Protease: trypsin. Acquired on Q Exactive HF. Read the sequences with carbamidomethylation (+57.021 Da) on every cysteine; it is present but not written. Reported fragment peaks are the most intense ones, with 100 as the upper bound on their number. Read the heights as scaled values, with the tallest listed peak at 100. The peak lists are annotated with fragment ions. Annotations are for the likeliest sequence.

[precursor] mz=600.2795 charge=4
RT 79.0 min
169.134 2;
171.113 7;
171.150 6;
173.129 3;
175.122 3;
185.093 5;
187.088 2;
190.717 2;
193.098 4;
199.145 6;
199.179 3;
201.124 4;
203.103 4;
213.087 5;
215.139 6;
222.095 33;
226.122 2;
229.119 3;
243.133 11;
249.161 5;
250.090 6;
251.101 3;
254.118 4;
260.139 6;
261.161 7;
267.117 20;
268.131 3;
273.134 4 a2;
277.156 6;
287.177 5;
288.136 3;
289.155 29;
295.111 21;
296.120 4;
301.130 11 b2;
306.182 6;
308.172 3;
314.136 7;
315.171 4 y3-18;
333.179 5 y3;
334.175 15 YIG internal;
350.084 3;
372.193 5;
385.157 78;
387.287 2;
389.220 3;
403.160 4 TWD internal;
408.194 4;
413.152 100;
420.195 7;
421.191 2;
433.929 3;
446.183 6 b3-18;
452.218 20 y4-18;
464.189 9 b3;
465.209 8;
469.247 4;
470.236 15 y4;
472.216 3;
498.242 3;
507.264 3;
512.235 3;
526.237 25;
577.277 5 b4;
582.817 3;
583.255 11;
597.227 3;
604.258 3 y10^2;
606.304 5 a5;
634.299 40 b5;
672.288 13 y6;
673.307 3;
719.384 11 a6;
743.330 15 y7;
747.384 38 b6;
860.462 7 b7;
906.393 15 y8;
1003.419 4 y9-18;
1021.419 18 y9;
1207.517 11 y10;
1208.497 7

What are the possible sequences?
HYYIGIIETTWDYASDHGEK (99%)

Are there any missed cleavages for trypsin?
Missed sites: 0.

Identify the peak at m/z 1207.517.
The ion y10 accounts for m/z 1207.517: the last 10 residues (WDYASDHGEK), charge 1+.

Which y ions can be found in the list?
y3, y4, y6, y7, y8, y9 and y10.

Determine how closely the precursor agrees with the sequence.
Error -1.0 ppm vs. calculated m/z 600.2801.